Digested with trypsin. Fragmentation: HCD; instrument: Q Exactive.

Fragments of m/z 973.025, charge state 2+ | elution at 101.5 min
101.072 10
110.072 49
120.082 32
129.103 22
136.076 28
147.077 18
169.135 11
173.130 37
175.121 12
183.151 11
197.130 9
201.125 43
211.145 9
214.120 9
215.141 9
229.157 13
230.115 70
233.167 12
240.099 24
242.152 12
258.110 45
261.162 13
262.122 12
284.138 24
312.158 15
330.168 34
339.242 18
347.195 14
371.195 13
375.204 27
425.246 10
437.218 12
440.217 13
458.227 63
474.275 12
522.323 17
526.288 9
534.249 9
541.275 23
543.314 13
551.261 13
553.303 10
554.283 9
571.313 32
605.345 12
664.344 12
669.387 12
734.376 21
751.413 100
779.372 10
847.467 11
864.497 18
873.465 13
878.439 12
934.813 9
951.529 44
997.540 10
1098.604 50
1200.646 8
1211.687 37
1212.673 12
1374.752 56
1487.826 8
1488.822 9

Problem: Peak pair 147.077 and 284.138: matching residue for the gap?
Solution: It works out to 137.061, which fits histidine (H) (residue mass 137.059).

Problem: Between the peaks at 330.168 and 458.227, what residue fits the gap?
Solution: The two peaks differ by 128.059; this matches glutamine (Q), residue mass 128.059.

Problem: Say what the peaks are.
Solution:
147.077,y1
284.138,y2
541.275,y4
751.413,y6
864.497,y7
951.529,y8
1098.604,y9
1211.687,y10
1374.752,y11
1487.826,y12
201.125,b2
330.168,b3
458.227,b4
571.313,b5
734.376,b6
847.467,b7
312.158,b3-18
440.217,b4-18
553.303,b5-18
554.283,b5-17
173.130,a2
543.314,a5
183.151,LP-28 internal
211.145,LP internal
230.115,EQ-28 internal
233.167,LF-28 internal
240.099,EQ-18 internal
242.152,QI internal
258.110,EQ internal
261.162,LF internal
339.242,PIK internal
371.195,LEQ internal
605.345,PIKEH internal
101.072,imm. Q
110.072,imm. H
120.082,imm. F
136.076,imm. Y
1488.822,y12 M+1

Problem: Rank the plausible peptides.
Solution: SLEQIYLFSLPIKEHQ, secure, 99%

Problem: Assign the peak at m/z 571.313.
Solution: The peak at m/z 571.313 belongs to b5, i.e. the first 5 residues (SLEQI), charge 1+.

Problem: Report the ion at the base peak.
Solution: m/z 751.413 corresponds to y6, i.e. the last 6 residues (PIKEHQ), charge 1+.

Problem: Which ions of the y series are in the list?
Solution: y1, y2, y4, y6, y7, y8, y9, y10, y11 and y12.